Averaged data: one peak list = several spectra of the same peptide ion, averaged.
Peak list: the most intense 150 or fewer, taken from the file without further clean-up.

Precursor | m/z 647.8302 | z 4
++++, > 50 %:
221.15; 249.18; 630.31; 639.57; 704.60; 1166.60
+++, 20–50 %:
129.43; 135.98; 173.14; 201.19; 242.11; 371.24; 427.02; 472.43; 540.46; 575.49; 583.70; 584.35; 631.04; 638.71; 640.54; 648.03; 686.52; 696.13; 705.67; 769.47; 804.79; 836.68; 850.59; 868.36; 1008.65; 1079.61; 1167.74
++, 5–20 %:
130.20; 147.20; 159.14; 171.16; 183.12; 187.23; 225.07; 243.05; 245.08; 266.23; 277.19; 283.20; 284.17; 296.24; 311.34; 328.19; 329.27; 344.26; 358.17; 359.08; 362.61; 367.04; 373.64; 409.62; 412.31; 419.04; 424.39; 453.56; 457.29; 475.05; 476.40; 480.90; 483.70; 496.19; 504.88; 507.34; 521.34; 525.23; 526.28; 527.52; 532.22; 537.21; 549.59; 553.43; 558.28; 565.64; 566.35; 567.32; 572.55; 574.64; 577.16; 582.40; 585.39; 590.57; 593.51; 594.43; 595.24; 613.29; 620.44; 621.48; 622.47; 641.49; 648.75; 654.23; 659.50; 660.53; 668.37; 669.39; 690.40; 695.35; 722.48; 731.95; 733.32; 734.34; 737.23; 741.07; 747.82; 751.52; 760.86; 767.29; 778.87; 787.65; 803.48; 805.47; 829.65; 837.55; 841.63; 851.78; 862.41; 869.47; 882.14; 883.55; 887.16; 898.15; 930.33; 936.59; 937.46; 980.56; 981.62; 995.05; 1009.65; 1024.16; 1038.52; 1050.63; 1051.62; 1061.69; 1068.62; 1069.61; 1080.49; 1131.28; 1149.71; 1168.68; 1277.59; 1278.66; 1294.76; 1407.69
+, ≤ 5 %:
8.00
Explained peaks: 147.20 y1, 371.24 y3, 472.43 y4, 585.39 y5, 722.48 y6, 1008.65 y9, 1079.61 y10, 540.46 y10 2+, 1166.60 y11, 583.70 y11 2+, 1407.69 y13, 704.60 y13 2+, 804.79 y15 2+, 249.18 b2, 412.31 b3, 769.47 b6, 1068.62 b9, 266.23 y2-H2O, 507.34 b4-H2O, 221.15 a2, 1294.76 b11 or y12, 135.98 imm. Y, 1009.65 y9 M+1, 1080.49 y10 M+1, 1167.74 y11 M+1
Candidates:
#1 TFYLEDVLSILQSAGDNHLTSHK: very strong
Elemental formula: C115H178N30O38 | Monoisotopic mass: 2587.2918 Da | Bonds covered: 14 of 22 | Order not fixed by the main ion series: T1-F2, L4-D6, V7-L8, L11-Q12, G15-N17, S21-H22

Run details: In terms of species, the sample is from Zea mays. Acquired with HCD fragmentation. The fragment scans are low resolution (about ±0.5 m/z).